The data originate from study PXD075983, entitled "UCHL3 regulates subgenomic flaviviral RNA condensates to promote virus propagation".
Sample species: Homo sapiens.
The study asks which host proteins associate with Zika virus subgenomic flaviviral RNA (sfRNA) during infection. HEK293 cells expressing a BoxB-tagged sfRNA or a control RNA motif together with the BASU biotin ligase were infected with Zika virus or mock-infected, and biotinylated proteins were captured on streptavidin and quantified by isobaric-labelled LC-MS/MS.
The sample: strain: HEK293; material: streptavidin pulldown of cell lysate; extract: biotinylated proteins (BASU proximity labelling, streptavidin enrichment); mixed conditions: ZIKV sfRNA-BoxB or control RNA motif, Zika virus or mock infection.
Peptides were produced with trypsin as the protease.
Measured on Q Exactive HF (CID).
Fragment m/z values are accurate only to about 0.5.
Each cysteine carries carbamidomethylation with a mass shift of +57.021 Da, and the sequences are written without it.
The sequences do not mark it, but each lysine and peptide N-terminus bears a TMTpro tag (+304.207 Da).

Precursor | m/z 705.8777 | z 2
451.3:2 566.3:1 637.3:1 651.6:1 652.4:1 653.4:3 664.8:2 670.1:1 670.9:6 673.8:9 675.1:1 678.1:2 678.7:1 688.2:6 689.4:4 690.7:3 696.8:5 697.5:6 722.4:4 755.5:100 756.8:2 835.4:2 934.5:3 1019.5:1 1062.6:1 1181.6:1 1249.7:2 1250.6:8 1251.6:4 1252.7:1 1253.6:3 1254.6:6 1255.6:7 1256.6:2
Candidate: SNSELVQSSR
Est. probability: 75%
Lower-ranked matches: none
Precursor neutral mass: 1409.741 Da
Peak annotations: 696.8 is p-H2O²⁺ | 722.4 is b4 | 835.4 is b5 | 934.5 is b6 | 1062.6 is b7